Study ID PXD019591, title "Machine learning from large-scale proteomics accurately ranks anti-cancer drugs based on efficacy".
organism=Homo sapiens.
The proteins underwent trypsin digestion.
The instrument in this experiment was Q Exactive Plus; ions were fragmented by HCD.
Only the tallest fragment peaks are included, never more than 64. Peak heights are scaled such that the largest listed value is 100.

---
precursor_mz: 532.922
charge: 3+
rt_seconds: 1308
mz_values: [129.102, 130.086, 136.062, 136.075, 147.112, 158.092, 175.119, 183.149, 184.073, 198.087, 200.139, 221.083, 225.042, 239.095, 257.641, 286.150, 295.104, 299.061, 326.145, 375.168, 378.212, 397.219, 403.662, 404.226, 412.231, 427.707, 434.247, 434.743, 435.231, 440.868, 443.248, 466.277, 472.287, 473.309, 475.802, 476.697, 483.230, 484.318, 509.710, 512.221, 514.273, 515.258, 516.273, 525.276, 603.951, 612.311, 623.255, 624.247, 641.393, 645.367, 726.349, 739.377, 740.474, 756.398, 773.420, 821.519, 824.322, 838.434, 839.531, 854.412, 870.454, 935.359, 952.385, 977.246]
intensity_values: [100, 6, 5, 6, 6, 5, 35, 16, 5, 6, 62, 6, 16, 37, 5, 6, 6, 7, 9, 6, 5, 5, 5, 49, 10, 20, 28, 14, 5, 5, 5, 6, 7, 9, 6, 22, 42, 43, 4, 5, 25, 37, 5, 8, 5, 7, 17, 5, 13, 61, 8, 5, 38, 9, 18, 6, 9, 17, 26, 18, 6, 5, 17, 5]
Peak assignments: 175.119 is y1; 404.226 is y3; 645.367 is y5; 773.420 is y6; 200.139 is b2; 184.073 is b3²⁺; 623.255 is b5; 824.322 is b7; 952.385 is b8; 476.697 is b8²⁺; 158.092 is y1-NH3; 286.150 is y2-NH3; 514.273 is y4-H2O; 515.258 is y4-NH3; 257.641 is y4-H2O²⁺; 756.398 is y6-NH3; 378.212 is y6-H2O²⁺; 435.231 is y7-H2O²⁺; 397.219 is b4-H3PO4; 239.095 is b4-H2O²⁺; 525.276 is b5-H3PO4; 612.311 is b6-H3PO4; 726.349 is b7-H3PO4; 403.662 is b7-H2O²⁺; 854.412 is b8-H3PO4; 935.359 is b8-NH3; 427.707 is b8-H3PO4²⁺
Ranking: {"KAS[Phospho]QQSNQIQTQR": 0.98}
Modified residues: phosphorylation on S3
Molecular formula: C60H106N23O26P
Calculated mass: 1595.7417 Da
Cleavages seen: 7 of 12
Protein's organism: Homo sapiens
Precursor neutral mass: 1595.744 Da